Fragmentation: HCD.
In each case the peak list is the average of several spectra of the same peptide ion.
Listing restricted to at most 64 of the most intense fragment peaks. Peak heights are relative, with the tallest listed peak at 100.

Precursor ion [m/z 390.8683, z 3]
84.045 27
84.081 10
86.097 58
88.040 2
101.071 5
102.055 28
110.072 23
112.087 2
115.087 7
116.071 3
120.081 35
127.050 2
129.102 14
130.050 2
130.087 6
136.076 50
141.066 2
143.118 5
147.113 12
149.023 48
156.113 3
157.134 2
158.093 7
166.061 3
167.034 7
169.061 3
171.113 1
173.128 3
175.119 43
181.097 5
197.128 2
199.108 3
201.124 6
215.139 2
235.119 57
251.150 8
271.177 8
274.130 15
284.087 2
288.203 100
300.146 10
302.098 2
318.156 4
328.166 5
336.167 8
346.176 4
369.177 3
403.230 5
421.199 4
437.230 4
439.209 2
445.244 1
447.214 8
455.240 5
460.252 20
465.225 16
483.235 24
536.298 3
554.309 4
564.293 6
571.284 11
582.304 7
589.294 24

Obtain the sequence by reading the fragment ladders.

The precursor m/z of 390.8683 at charge 3+ translates to a neutral mass of 1169.583 Da.

y series, reading in from the C-terminus, initial value water plus a proton (19.018):
y1 175.119: +156.101 = R
y2 288.203: +113.084 = L/I
y3 403.230: +115.027 = D
y4 460.252: +57.022 = G
y5 589.294: +129.042 = E
What remains between the final y ion and the whole peptide (MH+)? 581.30 = residues left unassigned

For the b series, read from the N-terminus and start from a proton (1.007):
b2 235.119: +234.112 = a gap, perhaps A + Y, or F + S, or H + P
b3 336.167: +101.048 = T
b4 483.235: +147.068 = F
b5 582.304: +99.069 = V

These steps get as far as (234.112 Da)TFVEGDLR, leaving the gaps open. Mass does not tell L from I, so L stands for either.

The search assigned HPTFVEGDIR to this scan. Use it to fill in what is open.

The gap of 234.112 is HP, calculated 234.112.
The peptide's calculated mass is 1169.583 Da.

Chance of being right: 99%
Annotated peaks:
288.203  y2+
86.097  immonium L/I
235.119  b2+
175.119  y1+
120.081  immonium F
102.055  immonium E
84.045  immonium E-H2O
483.235  b4+
589.294  y5+
110.072  immonium H
460.252  y4+
465.225  b4-H2O+
571.284  y5-H2O+
336.167  b3+
271.177  y2-NH3+
582.304  b5+
158.093  y1-NH3+
564.293  b5-H2O+
455.240  a4+
328.166  internal-PTF-H2O
403.230  y3+
181.097  internal-PT-H2O
318.156  b3-H2O+
346.176  internal-PTF
554.309  a5+
199.108  internal-PT
112.087  immonium R-NH3
284.087  internal-EGD-H2O
88.040  immonium D
302.098  internal-EGD
445.244  internal-PTFV
171.113  internal-PT-CO